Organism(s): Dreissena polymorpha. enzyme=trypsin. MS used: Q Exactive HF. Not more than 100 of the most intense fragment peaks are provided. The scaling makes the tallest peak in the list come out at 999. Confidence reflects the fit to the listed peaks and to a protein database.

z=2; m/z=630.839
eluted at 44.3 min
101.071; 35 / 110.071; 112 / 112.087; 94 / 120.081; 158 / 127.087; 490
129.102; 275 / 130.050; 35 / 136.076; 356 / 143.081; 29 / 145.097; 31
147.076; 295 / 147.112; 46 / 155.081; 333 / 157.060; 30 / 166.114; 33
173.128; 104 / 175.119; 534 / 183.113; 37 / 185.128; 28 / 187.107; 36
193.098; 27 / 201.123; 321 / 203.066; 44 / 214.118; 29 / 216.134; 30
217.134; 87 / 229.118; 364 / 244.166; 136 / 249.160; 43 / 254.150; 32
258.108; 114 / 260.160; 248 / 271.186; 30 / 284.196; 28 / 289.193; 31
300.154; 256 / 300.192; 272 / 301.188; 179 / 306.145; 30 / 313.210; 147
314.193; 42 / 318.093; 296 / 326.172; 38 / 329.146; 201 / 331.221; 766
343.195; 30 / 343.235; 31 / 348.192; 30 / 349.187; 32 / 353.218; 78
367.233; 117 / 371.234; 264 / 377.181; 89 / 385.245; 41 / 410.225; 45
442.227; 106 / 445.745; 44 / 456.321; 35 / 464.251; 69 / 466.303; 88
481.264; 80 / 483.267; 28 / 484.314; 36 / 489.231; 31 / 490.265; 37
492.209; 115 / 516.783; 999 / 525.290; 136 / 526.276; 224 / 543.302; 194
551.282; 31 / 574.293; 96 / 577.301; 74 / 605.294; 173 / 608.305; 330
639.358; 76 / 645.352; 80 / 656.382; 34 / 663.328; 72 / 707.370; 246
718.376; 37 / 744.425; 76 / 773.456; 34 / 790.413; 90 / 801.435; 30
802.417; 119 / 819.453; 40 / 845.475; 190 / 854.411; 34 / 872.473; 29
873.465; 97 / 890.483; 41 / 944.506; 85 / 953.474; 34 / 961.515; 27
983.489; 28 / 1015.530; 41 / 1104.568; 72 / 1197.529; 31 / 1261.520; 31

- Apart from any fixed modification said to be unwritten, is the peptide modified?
  Modifications to report: none.

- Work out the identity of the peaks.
  175.119 = y1 +R, 331.221 = y2 +R, 543.302 = y4 +PD, 656.382 = y5 +I, 819.453 = y6 +Y, 410.225 = y6++, 890.483 = y7 +A, 445.745 = y7++, 961.515 = y8 +A, 481.264 = y8++, 516.783 = y9++ +A, 574.293 = y10++ +D, 229.118 = b2 +ID, 300.154 = b3 +A, 442.227 = b5 +AA, 605.294 = b6 +Y, 718.376 = b7 +I, 313.210 = y2-H2O, 314.193 = y2-NH3, 525.290 = y4-H2O, 526.276 = y4-NH3, 639.358 = y5-NH3, 801.435 = y6-H2O, 802.417 = y6-NH3, 872.473 = y7-H2O, 873.465 = y7-NH3, 944.506 = y8-NH3, 1015.530 = y9-NH3, 201.123 = a2, 577.301 = a6, 143.081 = AA internal, 214.118 = AAA internal, 258.108 = DAA internal, 306.145 = AAY internal, 326.172 = IPD internal, 329.146 = DAAA internal, 348.192 = AYI internal, 377.181 = AAAY internal, 489.231 = YIPD internal, 112.087 = imm(R-NH3), 136.076 = imm(Y)

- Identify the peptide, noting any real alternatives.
  IDAAAYIPDRR
Estimated confidence: 99%
Looks chimeric with: SDDVTVDAGLAAK, charge 2, m/z 631.32; its peaks: 147.112 = y1, 203.066 = b2, 318.093 = b3, 645.352 = y7, 744.425 = y8, 845.475 = y9